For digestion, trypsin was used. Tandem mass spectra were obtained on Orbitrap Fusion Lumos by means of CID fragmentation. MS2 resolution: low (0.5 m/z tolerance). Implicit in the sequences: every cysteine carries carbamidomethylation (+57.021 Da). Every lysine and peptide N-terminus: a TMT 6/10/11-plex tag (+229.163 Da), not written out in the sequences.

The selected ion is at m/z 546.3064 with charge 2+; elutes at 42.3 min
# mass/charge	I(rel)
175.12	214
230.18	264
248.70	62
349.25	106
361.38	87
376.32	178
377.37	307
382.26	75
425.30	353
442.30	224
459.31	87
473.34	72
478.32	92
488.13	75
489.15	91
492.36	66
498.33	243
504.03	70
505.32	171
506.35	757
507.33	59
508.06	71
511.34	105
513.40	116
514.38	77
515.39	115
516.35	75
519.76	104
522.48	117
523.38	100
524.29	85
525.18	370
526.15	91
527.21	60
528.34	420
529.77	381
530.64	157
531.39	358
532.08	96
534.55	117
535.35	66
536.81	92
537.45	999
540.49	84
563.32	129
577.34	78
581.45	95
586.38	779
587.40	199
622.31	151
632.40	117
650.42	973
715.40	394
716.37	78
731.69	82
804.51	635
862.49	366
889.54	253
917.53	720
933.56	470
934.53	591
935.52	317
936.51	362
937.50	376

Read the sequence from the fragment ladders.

The precursor appears at m/z 546.3064 with charge 2+; its neutral mass is 1090.598 Da.

Take water plus a proton (19.018) as the start and read the y series from the C-terminus:
y1 175.12: +156.10 = R
y ion 442.30: +267.18 = a gap (residues unknown)
y ion 586.38: +144.08 = a gap (could be G + S, in either order)
y ion 715.40: +129.02 = E
Subtracting the last y ion from MH+: 376.21 = F with the terminal +229.16

b ladder as read from the N-terminus, with a proton (1.007) as the base:
b1 377.37: +376.36 = F with the terminal +229.16
b2 506.35: +128.98 = E
b3 563.32: +56.97 = G
b4 650.42: +87.10 = S
b6 804.51: +154.09 = a gap (could be G + P, in either order)
b7 917.53: +113.02 = L/I
Remaining mass between the last b ion and MH+ - H2O: 156.06 = R

That gives FEGS<gap 154.09>LR; these steps do not settle the rest. L stands for leucine or isoleucine, which have the same mass.

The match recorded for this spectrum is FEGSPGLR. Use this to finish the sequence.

PG accounts for the 154.09 gap (calc. 154.074).
Whole peptide: calculated 1090.597 Da, measured 1090.598.

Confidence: secure, 99%
Identified fragments:
mz,ion
175.12,y1
349.25,a1
377.37,b1
442.30,y4
478.32,a2
506.35,b2
507.33,b2 isotope
511.34,y5-H2O
537.45,precursor-H2O++
563.32,b3
586.38,y6
587.40,y6 isotope
632.40,b4-H2O
650.42,b4
715.40,y7
716.37,y7 isotope
804.51,b6
889.54,a7
917.53,b7